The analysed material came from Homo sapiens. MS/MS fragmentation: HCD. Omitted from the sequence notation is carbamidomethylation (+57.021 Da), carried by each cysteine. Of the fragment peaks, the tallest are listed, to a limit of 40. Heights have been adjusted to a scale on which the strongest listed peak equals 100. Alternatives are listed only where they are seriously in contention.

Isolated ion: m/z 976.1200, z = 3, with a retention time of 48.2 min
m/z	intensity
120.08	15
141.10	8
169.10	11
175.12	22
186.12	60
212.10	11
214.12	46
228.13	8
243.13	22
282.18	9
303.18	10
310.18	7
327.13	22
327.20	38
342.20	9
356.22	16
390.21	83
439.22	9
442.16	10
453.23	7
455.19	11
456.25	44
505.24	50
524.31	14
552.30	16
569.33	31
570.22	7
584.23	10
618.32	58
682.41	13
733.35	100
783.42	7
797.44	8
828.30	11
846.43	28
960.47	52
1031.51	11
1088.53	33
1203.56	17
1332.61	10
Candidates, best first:
1) NVIELLDVDPNDQEEDGANIDLDSQR [99%]
Modifications: none; Error: -3.2 ppm; Protein match: 26S proteasome regulatory subunit 6A (PSMC3, P17980); Position in protein: 92-117; Protein's organism: Homo sapiens; Precursor neutral mass: 2925.338 Da; Order not shown by the fragments: N1-V2, V8-E14
What each peak is: 175.12 y1 | 186.12 a2 | 212.10 int PN | 214.12 b2 | 228.13 int NI | 243.13 int IE | 303.18 y2 | 310.18 b3-NH3 | 327.13 int DPN | 327.20 b3 | 342.20 int VIE | 356.22 int IEL | 390.21 y3 | 439.22 b4-NH3 | 442.16 int DPND | 455.19 int PNDQ | 456.25 b4 | 505.24 y4 | 552.30 b5-NH3 | 569.33 b5 | 584.23 int PNDQE | 618.32 y5 | 682.41 b6 | 733.35 y6 | 797.44 b7 | 846.43 y7 | 960.47 y8 | 1031.51 y9 | 1088.53 y10 | 1203.56 y11 | 1332.61 y12